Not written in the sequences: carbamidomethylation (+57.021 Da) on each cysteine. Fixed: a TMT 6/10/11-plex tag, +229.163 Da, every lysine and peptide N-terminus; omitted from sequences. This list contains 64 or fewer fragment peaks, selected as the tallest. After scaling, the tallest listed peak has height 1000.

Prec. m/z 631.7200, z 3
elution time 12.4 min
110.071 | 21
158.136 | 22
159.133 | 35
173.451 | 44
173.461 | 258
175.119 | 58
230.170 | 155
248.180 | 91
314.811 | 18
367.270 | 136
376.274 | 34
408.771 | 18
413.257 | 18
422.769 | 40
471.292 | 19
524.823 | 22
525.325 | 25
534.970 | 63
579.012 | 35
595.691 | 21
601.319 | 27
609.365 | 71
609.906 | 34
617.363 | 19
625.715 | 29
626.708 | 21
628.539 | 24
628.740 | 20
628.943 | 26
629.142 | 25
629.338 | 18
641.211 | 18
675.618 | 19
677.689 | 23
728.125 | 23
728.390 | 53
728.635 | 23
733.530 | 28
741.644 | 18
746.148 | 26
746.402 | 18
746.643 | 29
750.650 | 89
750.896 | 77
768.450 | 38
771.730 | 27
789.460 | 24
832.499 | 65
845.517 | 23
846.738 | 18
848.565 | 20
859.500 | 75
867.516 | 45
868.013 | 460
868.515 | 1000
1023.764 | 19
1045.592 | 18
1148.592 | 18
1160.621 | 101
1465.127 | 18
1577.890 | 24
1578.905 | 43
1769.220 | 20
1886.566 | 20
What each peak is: 230.170 is tag ion, 367.270 is y2++, 1160.621 is b6, 376.274 is y1, 625.715 is parent-H2O+++, 733.530 is y2, 525.325 is y5++ isotope, 845.517 is b3, 524.823 is y5++, 848.565 is y3, 1045.592 is b5
Peptide matches:
- KEEAEDKK, probable
PTMs: only the fixed ones | Chemical formula: C72[13C]16H149N15[15N]4O25 | Precursor mass error: -0.4 ppm | Backbone bonds with an ion: 4 of 7 | From protein: Neurofilament heavy polypeptide (NEFH, P12036) | Species: Homo sapiens

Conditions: The sample originates from Homo sapiens. Sample conditions: material: sperm from semen; clinical group: normal. Digestion: trypsin. Run on Orbitrap Fusion, fragmented with HCD.